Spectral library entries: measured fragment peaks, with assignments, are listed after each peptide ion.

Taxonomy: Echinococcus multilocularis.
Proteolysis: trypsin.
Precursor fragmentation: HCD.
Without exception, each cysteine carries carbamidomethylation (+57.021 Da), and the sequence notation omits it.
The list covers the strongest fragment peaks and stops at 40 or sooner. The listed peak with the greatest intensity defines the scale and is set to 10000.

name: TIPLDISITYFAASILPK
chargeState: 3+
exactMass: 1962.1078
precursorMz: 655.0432
        Mass        Abund          Ion
    1110.607          502          y10
    1009.569          665           y9
     885.460          450
     846.506         1759           y8
     777.406          504
     740.413          605           b7
     722.406         1406       b7-H2O
     699.439         2280           y7
     678.341          701
     628.405         1599           y6
     621.359          621        y17^3
     579.271          529
     557.367          883           y5
     526.286         1036 internal PLDIS
     508.276         1289
     439.255         1819 internal IPLD
     411.263         1205
     361.706          544
     357.249         1434           y3
     343.198          477 internal AASI
     342.263          962
     326.171         5522 internal PLD
     325.186          656
     302.664          660
     283.143          544
     244.165         6055           y2
     237.123          944
     226.155          975       y2-H2O
     219.112          557  internal FA
     215.139         1761           b2
     211.144         1006  internal IP
     201.123          783  internal IS
     187.144        10000           a2
     183.149         1451 internal IP-CO
     175.118          447
     173.128          434 internal IS-CO
     147.113          814           y1
     143.117          564
     142.122          471
     136.076         7178   Y immonium
ID confidence: 99%

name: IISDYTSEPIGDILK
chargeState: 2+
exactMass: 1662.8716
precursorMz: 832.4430
        Mass        Abund          Ion
    1437.710         2424          y13
    1350.661          545
    1235.649         1068          y11
    1072.588         2693          y10
    1036.548          649
     971.540         2461           y9
     884.508          779           y8
     755.466         6436           y7
     609.360          674 internal PIGDIL
     545.329         1703           y5
     496.276         1017 internal PIGDI
     479.212          559 internal ISDY
     468.283          574
     467.178          521 internal SDYT
     449.164          853
     429.235          533           b4
     383.192         2360 internal PIGD
     373.280          718           y3
     366.129         1180 internal SDY
     316.151          685 internal ISD
     304.096          518
     302.657          904
     286.139          622 internal IGD
     279.098          568  internal DY
     260.197          776           y2
     244.165         1069
     227.175         3994           b2
     219.149          546
     201.123          678  internal IS
     199.180        10000           a2
     185.128          612
     183.149          581
     175.120          626
     159.092          671
     157.134          846
     147.113         1553           y1
     136.076         5142   Y immonium
     130.087          756       y1-NH3
     129.102         1379       y1-H2O
     120.081         2219
ID confidence: 99%

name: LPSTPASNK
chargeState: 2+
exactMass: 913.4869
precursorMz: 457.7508
        Mass        Abund          Ion
     763.394          720
     747.397         1136
     704.356         1062           y7
     692.359          806
     624.310         2556
     607.287          773
     516.279         2250           y5
     510.269          811
     401.210         1877         y8^2
     268.128          704
     264.084          927
     216.080         3899
     213.160         1066
     200.139         1016
     199.144          991
     199.054         1006
     185.165         1616
     185.094          895
     183.149         1153           a2
     175.119         3760
     171.149          833
     169.097          814
     157.134         2133
     157.097          972
     147.113         1326           y1
     141.102         1193
     136.076         1816
     133.043         1688
     131.082          695
     130.086         1046       y1-NH3
     129.102        10000       y1-H2O
     115.087          699
     110.072         2654
     102.056         1005
      86.097         8745 L/I immonium
      84.082         4392 K-NH3 immonium
      84.045         1354
      74.061          730   T immonium
      72.082         3430
      70.066         8271   P immonium
ID confidence: 99%

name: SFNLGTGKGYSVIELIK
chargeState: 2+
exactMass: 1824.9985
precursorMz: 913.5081
        Mass        Abund          Ion
    1453.721         1410          b14
    1364.778         4353          y13
    1307.738         1787
    1219.633         1604
    1211.605         2988          b12
    1206.713         2988          y11
    1112.539         1320          b11
    1105.593         2362
    1025.499         1647          b10
    1021.595         4688           y9
     992.506         2042
     964.564         1733           y8
     947.511         1461
     863.453         1744
     801.504         1610           y7
     615.407         2029           y5
     592.308         1376
     502.325         3091           y4
     462.235         2098           b4
     373.281         3518           y3
     356.219         1361 internal IEL
     349.151        10000           b3
     321.156         1932           a3
     302.655         2378
     262.119         1530  internal FN
     260.197         7100           y2
     243.133         2749  internal IE
     235.108         6904           b2
     228.134         2394  internal NL
     227.176         1617  internal LI
     216.050         4578
     207.113         9609           a2
     200.140         3501 internal NL-CO
     199.181         2303 internal LI-CO
     186.125         1486  internal GK
     183.149         1371
     147.113         9878           y1
     136.075         2479   Y immonium
     130.086         5532       y1-NH3
     129.102         7720       y1-H2O
ID confidence: 99%